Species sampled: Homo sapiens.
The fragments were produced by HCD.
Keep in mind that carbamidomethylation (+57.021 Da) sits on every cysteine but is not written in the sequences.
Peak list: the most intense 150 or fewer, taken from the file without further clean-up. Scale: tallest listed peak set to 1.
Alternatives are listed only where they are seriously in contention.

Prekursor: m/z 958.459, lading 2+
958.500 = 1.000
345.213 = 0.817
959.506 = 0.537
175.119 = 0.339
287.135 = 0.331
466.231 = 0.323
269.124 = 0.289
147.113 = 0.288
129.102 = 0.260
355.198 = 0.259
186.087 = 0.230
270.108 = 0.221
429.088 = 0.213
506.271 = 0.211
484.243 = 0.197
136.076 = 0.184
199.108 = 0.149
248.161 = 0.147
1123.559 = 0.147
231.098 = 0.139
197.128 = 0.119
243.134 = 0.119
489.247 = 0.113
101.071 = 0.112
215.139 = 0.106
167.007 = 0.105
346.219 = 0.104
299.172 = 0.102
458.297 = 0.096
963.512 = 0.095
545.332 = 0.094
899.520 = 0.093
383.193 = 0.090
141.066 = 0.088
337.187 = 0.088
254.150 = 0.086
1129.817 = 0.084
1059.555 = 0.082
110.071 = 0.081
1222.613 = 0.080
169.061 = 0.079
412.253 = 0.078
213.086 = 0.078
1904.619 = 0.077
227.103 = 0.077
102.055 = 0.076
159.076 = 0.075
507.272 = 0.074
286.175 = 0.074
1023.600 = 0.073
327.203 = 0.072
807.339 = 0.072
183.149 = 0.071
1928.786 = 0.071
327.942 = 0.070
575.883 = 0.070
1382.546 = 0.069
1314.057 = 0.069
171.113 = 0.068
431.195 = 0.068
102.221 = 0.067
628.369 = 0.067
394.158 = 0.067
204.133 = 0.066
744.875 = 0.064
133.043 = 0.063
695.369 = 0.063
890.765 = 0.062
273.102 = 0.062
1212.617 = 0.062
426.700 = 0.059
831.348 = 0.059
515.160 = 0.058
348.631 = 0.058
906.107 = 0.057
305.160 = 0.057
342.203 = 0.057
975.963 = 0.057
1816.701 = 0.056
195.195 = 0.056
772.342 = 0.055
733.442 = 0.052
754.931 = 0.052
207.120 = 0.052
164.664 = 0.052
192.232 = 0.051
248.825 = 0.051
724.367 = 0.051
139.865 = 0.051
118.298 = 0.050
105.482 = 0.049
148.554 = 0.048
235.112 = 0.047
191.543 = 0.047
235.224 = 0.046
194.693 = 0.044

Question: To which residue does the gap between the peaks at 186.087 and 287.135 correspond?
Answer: The gap amounts to 101.048; the matching residue is threonine (T) at residue mass 101.048.

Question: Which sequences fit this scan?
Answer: QGTLTEYCGTLM[Oxidation]SLPTK
Estimated confidence: 99%

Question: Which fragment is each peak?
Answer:
- 101.071: a1
- 102.055: immonium E
- 129.102: y1-H2O
- 133.043: immonium C(cam)
- 136.076: immonium Y
- 147.113: y1
- 169.061: b2-NH3
- 186.087: b2
- 248.161: y2
- 269.124: b3-H2O
- 270.108: b3-NH3
- 287.135: b3
- 327.203: y3-H2O
- 345.213: y3
- 346.219: y3 M+1
- 383.193: b4-NH3
- 394.158: TEY internal
- 458.297: y4
- 484.243: b5-NH3
- 545.332: y5
- 628.369: y6-CH4SO
- 899.520: y9-CH4SO
- 963.512: y9
- 1059.555: y10-CH4SO
- 1123.559: y10
- 1222.613: y11-CH4SO

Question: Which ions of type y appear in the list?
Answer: y1, y2, y3, y4, y5, y9 and y10.

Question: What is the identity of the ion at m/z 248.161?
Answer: Peak m/z 248.161 -> y2: the last 2 residues (TK), charge 1+.

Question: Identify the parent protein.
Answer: Putative neutrophil cytosol factor 1B (NCF1B, A6NI72), residues 92 to 108.